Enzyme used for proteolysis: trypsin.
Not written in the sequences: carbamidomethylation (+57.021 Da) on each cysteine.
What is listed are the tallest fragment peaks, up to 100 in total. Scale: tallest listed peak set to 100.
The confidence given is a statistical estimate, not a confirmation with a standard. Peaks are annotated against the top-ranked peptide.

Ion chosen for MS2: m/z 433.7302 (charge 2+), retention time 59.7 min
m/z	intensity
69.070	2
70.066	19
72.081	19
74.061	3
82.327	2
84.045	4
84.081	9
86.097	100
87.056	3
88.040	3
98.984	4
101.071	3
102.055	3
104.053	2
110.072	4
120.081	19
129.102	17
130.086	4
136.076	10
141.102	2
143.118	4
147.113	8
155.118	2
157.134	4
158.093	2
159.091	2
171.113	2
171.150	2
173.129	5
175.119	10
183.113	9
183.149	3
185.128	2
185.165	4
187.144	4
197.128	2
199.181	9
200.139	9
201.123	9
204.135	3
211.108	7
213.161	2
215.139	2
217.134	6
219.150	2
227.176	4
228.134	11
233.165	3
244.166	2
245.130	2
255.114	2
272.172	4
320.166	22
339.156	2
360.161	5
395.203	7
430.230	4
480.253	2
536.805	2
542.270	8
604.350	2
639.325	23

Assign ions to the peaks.
y(1) +R (175.119) | y(3) +GY (395.203) | y(4) +F (542.270) | y(5) +P (639.325) | y(5)^2+ (320.166) | b(2) +IN (228.134) | y(1)-17 (158.093) | b(2)-17 (211.108) | a(2) (200.139) | int(PF-28) (217.134) | int(PF) (245.130) | immonium P (70.066) | immonium L/I (86.097) | immonium N (87.056) | immonium F (120.081) | immonium Y (136.076)

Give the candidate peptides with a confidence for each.
INPFGYR
Probability: 0.85
Other candidates: other 0.15